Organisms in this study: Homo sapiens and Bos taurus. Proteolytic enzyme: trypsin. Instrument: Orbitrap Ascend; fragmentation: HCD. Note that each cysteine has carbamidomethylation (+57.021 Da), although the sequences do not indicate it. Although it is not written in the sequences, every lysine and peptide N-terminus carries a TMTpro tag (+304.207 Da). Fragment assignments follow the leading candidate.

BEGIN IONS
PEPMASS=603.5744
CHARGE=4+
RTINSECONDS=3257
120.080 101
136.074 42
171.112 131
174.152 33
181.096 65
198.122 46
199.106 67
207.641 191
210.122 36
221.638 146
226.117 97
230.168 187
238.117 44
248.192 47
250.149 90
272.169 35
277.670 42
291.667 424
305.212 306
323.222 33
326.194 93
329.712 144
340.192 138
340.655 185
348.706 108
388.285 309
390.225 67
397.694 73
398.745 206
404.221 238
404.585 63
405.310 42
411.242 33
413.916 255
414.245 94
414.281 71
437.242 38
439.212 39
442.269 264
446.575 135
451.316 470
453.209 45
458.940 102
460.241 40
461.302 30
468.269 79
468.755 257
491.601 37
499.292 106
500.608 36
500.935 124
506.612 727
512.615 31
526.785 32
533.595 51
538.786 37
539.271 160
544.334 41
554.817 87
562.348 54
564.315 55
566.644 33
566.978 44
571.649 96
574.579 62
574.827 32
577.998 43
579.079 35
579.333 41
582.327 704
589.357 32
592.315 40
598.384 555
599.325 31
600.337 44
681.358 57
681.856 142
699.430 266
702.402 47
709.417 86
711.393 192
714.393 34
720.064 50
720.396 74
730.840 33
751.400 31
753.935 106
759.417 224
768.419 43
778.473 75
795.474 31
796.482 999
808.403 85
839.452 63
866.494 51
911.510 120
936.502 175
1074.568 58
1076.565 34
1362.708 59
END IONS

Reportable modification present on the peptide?
Yes, it carries phosphorylation on T3.

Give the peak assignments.
Imm-F at 120.080 | Imm-Y at 136.074 | int(PT-CO) at 171.112 | int(PT-H2O) at 181.096 | int(PQ-CO) at 198.122 | int(PT) at 199.106 | b1^2 at 221.638 | int(PQ) at 226.117 | b2^2 at 250.149 | b3-H3PO4^2 at 291.667 | intact tag at 305.212 | b4-H3PO4^2 at 340.192 | b3^2 at 340.655 | y4^2 at 398.745 | b5-H3PO4^2 at 404.221 | b1 at 442.269 | b6^3 at 446.575 | y1 at 451.316 | b5^2 at 453.209 | b2 at 499.292 | b8^3 at 539.271 | y9^3 at 577.998 | p-H3PO4^4 at 579.079 | p-H3PO4^4 M+1 at 579.333 | b3-H3PO4 at 582.327 | y2 at 598.384 | y3 at 699.430 | int(KYD) at 711.393 | y7^2 at 753.935 | b8-H3PO4^2 at 759.417 | y4-H2O at 778.473 | y4 at 796.482 | b8^2 at 808.403 | int(QKYD) at 839.452 | y9^2 at 866.494 | y5 at 911.510 | int(PQKYD) at 936.502 | y6 at 1074.568

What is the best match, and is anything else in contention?
HGT[Phospho]PQKYDPTFK
P(correct): 0.99
Close rivals: -

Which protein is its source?
Choline transporter-like protein 2 (SLC44A2, Q8IWA5, Homo sapiens), residues 12 to 23.

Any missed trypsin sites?
1: after K6.